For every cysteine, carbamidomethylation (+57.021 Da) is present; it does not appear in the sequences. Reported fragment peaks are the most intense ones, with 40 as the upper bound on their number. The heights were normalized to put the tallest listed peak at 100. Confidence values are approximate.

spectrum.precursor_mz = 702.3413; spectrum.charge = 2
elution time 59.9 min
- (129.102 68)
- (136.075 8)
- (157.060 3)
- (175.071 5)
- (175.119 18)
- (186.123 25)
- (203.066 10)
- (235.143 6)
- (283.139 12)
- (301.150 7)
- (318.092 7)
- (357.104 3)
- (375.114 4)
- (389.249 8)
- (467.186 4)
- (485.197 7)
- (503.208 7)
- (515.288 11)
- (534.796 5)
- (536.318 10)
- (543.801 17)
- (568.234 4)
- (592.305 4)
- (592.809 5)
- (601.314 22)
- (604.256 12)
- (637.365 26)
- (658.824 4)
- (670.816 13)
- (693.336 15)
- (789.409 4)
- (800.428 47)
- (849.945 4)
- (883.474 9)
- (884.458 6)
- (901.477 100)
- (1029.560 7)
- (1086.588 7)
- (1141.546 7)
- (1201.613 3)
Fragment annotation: imm. Y at 136.075, a2+ at 175.071, y1+ at 175.119, internal GK at 186.123, b2+ at 203.066, internal DGK at 301.150, b3+ at 318.092, b4-H2O+ at 357.104, b4+ at 375.114, y3+ at 389.249, b5-H2O+ at 485.197, b5+ at 503.208, y8++ at 515.288, y9-H2O++ at 534.796, y4+ at 536.318, y9++ at 543.801, y10-H2O++ at 592.305, y10-H2O++ M+1 at 592.809, y10++ at 601.314, b6+ at 604.256, y5+ at 637.365, y11++ at 658.824, precursor-H2O++ at 693.336, y6+ at 800.428, y7-H2O+ at 883.474, y7-NH3+ at 884.458, y7+ at 901.477, y9+ at 1086.588, y10+ at 1201.613
Top candidate: SDDGKTYTFTIR
Posterior probability: 99%
Mods: none | Precursor error: -3.4 ppm | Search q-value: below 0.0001 | Taxon: Bacillus atrophaeus | Neutral mass: 1402.668 Da | Order not fixed by the main ion series: T10-I11

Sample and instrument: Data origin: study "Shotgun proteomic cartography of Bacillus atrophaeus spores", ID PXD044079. This sample is of Bacillus atrophaeus ATCC 9372 origin. Experimental condition: strain: ATCC 9372; material: spores; extract: SDS-PAGE single band, trypsin digest. The enzyme used for digestion was trypsin. The instrument was Q Exactive HF.